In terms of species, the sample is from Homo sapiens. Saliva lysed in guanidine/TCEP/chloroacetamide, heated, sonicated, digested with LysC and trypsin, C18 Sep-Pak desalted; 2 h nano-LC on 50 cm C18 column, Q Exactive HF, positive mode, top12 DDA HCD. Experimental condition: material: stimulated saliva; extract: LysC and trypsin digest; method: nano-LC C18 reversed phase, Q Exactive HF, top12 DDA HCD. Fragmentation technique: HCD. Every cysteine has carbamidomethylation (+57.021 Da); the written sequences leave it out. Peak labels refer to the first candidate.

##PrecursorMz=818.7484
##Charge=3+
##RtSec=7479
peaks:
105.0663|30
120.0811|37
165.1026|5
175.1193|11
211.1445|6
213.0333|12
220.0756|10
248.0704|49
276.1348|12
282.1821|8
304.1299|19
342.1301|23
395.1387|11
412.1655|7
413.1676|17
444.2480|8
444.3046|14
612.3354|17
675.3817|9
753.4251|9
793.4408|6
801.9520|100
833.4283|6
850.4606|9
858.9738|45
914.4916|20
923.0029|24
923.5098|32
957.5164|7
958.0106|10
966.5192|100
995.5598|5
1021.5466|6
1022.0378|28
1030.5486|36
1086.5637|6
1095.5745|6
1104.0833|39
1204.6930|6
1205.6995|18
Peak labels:
175.12 → y1 +R
444.30 → y3 +LR
850.46 → y7
675.38 → y12^2
753.43 → y14^2 +GV
801.95 → y15^2 +P
858.97 → y16^2 +N
923.00 → y17^2 +Q
966.52 → y18^2 +S
1030.55 → y19^2 +Q
1104.08 → y20^2 +F
248.07 → b2 +SC
395.14 → b3 +F
833.43 → y7-17
914.49 → y17-17^2
957.52 → y18-18^2
958.01 → y18-17^2
1021.55 → y19-18^2
1022.04 → y19-17^2
1095.57 → y20-17^2
220.08 → a2
276.13 → internal FQ
120.08 → imm. F
923.51 → y17^2 isotope
Call: SCFQSQNPGVSTVVLGAYDLRR
Conf.: 0.99
Mods: only the fixed ones | Calculated monoisotopic mass: 2453.2121 Da | Intensity explained: 77% | Source protein: Azurocidin (AZU1, P20160) | Taxon: Homo sapiens | Order not shown by the fragments: S1-C2, G9-V10, S11-L15, G16-D19, L20-R21